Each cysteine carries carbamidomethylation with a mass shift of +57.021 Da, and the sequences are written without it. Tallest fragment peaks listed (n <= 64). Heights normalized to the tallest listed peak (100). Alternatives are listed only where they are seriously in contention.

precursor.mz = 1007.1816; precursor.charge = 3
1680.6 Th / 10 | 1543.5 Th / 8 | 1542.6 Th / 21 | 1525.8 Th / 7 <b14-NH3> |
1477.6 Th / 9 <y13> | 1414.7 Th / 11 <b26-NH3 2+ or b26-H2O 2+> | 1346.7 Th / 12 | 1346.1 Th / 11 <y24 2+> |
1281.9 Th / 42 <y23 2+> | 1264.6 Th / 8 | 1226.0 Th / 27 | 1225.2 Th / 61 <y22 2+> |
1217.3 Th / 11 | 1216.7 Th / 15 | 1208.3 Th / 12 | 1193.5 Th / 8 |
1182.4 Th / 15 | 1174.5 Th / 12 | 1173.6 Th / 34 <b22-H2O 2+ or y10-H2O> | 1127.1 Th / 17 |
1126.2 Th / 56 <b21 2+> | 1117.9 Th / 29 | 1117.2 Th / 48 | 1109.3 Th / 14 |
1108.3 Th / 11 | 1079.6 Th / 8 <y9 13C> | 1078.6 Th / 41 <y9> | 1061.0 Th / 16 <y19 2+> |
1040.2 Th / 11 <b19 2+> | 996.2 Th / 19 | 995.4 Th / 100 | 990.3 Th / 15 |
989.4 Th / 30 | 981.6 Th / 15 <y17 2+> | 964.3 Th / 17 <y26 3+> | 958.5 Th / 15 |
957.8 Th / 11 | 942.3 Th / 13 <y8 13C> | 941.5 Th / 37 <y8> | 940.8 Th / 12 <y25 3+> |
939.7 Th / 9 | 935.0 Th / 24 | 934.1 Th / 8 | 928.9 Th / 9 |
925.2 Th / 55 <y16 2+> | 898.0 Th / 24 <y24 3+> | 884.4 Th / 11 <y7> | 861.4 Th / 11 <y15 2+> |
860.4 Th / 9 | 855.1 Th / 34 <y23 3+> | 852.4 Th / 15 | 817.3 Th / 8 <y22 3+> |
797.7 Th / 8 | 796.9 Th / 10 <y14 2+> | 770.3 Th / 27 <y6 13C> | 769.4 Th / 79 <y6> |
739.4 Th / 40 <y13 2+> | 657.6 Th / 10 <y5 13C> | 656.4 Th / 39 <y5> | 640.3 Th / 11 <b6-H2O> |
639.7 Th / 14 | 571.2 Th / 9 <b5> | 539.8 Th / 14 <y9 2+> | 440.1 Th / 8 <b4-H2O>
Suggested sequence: EAQELSQNSAIKQDAQSLHGDIPQKQR
Confidence in the match: secure
PTMs: none
Chemical formula: C125H207N41O46
Explained intensity: 58%
Organism: Homo sapiens
Neutral mass: 3018.523 Da

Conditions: The material is from Homo sapiens. Recorded for this sample: material: cultured cells; health: colorectal cancer; mixed cell lines: SW480 (non-metastatic) and SW620 (metastatic). Protease: trypsin. The peptides were measured on LTQ Orbitrap Velos. Fragment tolerance: 0.5 m/z.